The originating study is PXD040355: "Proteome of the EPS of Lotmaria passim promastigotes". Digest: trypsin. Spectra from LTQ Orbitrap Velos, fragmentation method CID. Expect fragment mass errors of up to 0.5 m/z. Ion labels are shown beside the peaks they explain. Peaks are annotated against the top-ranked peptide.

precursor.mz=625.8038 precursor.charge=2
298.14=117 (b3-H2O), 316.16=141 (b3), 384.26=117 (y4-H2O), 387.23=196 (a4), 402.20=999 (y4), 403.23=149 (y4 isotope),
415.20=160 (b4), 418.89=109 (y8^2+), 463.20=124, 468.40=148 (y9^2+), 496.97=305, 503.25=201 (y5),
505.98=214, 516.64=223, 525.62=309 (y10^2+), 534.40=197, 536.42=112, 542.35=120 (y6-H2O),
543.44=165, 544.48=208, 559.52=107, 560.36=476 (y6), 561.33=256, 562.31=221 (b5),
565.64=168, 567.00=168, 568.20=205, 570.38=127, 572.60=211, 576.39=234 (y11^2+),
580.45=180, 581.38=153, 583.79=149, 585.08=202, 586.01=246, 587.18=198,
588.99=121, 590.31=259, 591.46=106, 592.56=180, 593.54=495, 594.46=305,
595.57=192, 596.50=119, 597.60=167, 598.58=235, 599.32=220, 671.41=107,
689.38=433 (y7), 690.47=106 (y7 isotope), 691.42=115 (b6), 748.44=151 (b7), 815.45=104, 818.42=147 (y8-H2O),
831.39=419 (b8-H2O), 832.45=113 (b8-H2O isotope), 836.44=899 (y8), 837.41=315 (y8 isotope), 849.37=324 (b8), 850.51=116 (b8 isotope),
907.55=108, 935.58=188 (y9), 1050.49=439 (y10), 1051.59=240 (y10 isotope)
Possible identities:
- VTDVM(ox)EGTPASK 0.99
Monoisotopic mass: 1249.5860 Da | Explained intensity: 54% | Cleavages seen: 8 of 11 | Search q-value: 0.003 | Precursor neutral mass: 1249.593 Da | Stretches of unproven order: P9-K12